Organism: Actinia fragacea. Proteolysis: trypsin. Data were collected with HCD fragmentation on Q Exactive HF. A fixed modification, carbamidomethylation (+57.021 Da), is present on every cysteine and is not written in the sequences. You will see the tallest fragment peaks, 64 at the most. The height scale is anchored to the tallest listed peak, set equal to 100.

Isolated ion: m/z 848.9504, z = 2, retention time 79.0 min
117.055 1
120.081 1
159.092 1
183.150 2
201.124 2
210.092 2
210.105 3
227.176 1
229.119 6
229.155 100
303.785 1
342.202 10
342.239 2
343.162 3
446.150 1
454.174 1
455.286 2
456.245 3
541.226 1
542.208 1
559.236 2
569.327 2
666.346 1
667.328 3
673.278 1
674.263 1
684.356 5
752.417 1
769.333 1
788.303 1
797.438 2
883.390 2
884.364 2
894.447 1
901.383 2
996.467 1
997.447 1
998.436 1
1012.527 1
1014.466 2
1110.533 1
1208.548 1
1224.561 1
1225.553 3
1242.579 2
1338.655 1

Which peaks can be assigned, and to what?
- 229.16: y2
- 342.24: y3
- 229.12: b2
- 342.20: b3
- 455.29: b4
- 569.33: b5
- 684.36: b6
- 797.44: b7
- 1012.53: b9
- 1242.58: b11
- 666.35: b6-H2O
- 667.33: b6-NH3
- 894.45: b8-NH3
- 1110.53: b10-NH3
- 1224.56: b11-H2O
- 1225.55: b11-NH3
- 1338.66: b12-NH3
- 201.12: a2
- 227.18: internal IL
- 343.16: internal LND
- 446.15: internal NTDD
- 456.25: internal LLND

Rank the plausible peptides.
DILLNDLNTDDIIPL
Estimated confidence: 0.99

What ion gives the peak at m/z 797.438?
The peak at m/z 797.438 is the ion b7, which here means the first 7 residues (DILLNDL), charge 1+.

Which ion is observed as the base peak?
At m/z 229.155 the ion is y2, which denotes the last 2 residues (PL), charge 1+.

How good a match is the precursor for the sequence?
Calculated m/z 848.9538 implies an error of -4.0 ppm.

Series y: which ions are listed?
y2 and y3.